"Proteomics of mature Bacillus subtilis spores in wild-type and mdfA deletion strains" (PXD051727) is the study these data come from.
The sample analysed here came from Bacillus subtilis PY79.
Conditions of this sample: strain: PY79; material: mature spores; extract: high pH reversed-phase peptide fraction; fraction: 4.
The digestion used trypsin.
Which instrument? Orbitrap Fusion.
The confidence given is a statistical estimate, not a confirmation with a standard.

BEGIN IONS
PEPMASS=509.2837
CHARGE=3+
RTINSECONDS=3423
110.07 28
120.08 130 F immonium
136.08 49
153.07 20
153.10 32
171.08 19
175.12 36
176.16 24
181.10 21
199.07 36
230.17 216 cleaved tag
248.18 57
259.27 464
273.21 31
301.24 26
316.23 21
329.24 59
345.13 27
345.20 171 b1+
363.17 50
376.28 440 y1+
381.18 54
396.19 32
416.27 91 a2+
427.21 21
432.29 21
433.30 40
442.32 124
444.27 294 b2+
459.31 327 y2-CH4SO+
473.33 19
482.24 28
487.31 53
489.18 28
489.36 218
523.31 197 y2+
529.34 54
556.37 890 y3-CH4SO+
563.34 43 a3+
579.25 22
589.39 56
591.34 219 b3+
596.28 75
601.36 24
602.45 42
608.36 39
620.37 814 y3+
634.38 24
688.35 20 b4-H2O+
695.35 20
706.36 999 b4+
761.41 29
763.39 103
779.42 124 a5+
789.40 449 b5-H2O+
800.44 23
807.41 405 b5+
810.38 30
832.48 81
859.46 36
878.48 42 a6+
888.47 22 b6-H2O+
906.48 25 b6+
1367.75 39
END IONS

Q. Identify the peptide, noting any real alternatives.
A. [TMT6plex]-DVFDTVPM[Oxidation]K[TMT6plex] 0.99

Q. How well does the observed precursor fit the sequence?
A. Using the theoretical m/z of 509.2827, one obtains an error of +1.9 ppm.

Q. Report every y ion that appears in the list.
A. y1, y2 and y3.